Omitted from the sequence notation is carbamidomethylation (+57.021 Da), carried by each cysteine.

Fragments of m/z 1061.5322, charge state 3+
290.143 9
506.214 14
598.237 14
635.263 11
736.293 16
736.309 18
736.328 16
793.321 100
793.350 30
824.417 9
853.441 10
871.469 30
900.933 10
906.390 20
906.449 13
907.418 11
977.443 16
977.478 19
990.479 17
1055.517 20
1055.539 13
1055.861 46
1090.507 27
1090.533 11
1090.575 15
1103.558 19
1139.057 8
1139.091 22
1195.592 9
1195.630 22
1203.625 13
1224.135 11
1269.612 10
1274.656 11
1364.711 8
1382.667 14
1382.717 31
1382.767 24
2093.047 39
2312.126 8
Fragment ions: y2 = 290.143, y4 = 506.214, y5 = 635.263, y6 = 736.309, y7 = 793.321, b9-H2O = 853.441, b9 = 871.469, y18^2+ = 900.933, y8 = 906.390, y9 = 977.443, y21-H2O^2+ = 1055.517, b11 = 1055.539, parent-NH3^3+ = 1055.861, y10 = 1090.533, y11 = 1203.625, b13 = 1269.612, y12 = 1274.656, b14-H2O = 1364.711, b14 = 1382.717, b22 = 2093.047, y23 = 2312.126
Candidate peptides: {"LFAGPGLSQPSDVLPADDGAAILALGTETDDR": "fairly confident"}
Formula: C138H220N36O50
Calculated monoisotopic mass: 3181.5779 Da
Explained intensity: 59%
Backbone bonds with an ion: 14 of 31
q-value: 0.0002

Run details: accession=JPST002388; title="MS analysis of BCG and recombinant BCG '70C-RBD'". Conditions of this sample: organism: Mycobacterium bovis BCG; medium: Sauton medium; extract: SDS-PAGE gel band, in-gel trypsin digest. Proteins were digested with trypsin. Data acquired on TripleTOF 5600.